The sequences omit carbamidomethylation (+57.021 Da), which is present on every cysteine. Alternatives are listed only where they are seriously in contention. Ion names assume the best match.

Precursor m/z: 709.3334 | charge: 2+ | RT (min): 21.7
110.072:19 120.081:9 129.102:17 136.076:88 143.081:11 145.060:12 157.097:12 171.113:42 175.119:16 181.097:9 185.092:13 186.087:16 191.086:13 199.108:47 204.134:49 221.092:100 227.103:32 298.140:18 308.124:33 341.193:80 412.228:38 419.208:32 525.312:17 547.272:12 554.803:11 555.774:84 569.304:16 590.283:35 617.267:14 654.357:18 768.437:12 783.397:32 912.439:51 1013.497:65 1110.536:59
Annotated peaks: 204.13 -> y2+ +GK; 341.19 -> y3+ +H; 412.23 -> y4+ +A; 525.31 -> y5+ +L; 654.36 -> y6+ +E; 783.40 -> y7+ +E; 912.44 -> y8+ +E; 1013.50 -> y9+ +T; 1110.54 -> y10+ +P; 555.77 -> y10++; 221.09 -> b2+ +YG; 308.12 -> b3+ +S; 129.10 -> y1-H2O+; 590.28 -> y11-H2O++; 145.06 -> int(GS); 157.10 -> int(SP-CO); 171.11 -> int(PT-CO); 181.10 -> int(PT-H2O); 185.09 -> int(SP); 199.11 -> int(PT); 110.07 -> immonium H; 136.08 -> immonium Y
Best candidate: YGSPTEEELAHGK
How sure: 0.99
Molecular formula: C61H92N16O23; Calculated monoisotopic mass: 1416.6521 Da; Mass error: +0.1 ppm; From protein: Lipoprotein (MXAN_1302, Q1DCR4); Residues: 313-325; Residues whose order the peaks leave open: Y1-G2, G12-K13

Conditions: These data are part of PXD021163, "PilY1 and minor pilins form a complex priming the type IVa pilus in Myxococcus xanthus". The sample derives from Myxococcus xanthus DK 1622. Sample details: strain: DK1622 derivative. The digesting enzyme was trypsin. Acquired on Q Exactive.